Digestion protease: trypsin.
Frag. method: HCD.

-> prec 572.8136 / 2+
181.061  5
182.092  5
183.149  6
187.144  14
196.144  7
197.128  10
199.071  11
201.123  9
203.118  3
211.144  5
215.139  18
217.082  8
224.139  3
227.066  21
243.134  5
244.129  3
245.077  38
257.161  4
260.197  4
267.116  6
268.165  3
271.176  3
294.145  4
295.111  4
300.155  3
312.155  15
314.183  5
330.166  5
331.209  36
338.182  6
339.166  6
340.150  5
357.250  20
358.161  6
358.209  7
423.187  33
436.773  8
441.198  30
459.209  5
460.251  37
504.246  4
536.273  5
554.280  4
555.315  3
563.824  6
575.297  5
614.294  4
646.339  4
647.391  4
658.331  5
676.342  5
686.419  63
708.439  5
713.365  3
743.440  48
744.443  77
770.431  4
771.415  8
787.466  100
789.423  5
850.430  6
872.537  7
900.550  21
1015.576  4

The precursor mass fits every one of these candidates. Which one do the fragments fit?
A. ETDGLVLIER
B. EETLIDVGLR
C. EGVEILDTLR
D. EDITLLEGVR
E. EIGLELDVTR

It is D, EDITLLEGVR. Counting the matched b and y ions gives 1 for A, 1 for B, 1 for C, 9 for D and 3 for E.

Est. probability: 99%
Fragment annotation:
  187.144 int(IT-28)
  197.128 int(IT-18)
  215.139 int(IT)
  217.082 a2
  227.066 b2-18
  243.134 int(LE)
  245.077 b2
  257.161 y2-17
  300.155 int(LEG)
  314.183 y3-17
  330.166 a3
  331.209 y3
  340.150 b3-18
  358.161 b3
  441.198 b4-18
  459.209 b4
  460.251 y4
  554.280 b5-18
  686.419 y6
  787.466 y7
  900.550 y8
  1015.576 y9